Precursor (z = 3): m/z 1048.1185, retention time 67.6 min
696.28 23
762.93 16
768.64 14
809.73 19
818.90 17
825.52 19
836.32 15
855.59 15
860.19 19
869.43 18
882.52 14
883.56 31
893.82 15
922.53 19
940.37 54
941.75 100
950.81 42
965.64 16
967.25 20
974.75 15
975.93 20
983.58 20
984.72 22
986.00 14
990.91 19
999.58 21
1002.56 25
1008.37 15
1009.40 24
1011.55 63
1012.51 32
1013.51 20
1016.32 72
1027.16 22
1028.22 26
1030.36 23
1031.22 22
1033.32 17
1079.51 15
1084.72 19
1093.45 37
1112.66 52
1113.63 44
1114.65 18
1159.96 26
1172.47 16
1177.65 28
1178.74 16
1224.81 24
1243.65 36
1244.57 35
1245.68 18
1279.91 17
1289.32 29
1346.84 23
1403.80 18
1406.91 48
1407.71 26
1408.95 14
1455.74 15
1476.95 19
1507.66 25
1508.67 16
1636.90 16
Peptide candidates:
  VDHTDAENPVVTDEITYMTADEEDNYR, probability 0.90
PTMs: none
Molecular formula: C131H196N34O54S
Calculated mass: 3141.3357 Da
Share of listed intensity explained: 50%
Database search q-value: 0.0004
Protein's organism: Butyrivibrio fibrisolvens
Observed mass: 3141.334 Da
Stretches of unproven order: V1-N8, P9-V10, T12-I15, E23-R27
Annotation: 941.75 (b17-18^2) | 1016.32 (b18^2) | 1011.55 (y8) | 940.37 (y7) | 1112.66 (y9) | 1406.91 (y11) | 1113.63 (y9 13C) | 950.81 (b17^2) | 1243.65 (y10) | 1244.57 (y10 13C) | 1012.51 (y8 13C) | 1177.65 (b11) | 1159.96 (b21^2) | 1507.66 (y12) | 696.28 (y5) | 983.58 (y16^2) | 825.52 (y6) | 860.19 (b16-18^2) | 922.53 (y7-18) | 1033.32 (y17^2) | 1508.67 (y12 13C) | 1178.74 (b11 13C) | 882.52 (b8)

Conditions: Digested with trypsin. Which fragmentation method? CID. MS2 resolution: low (0.5 m/z tolerance).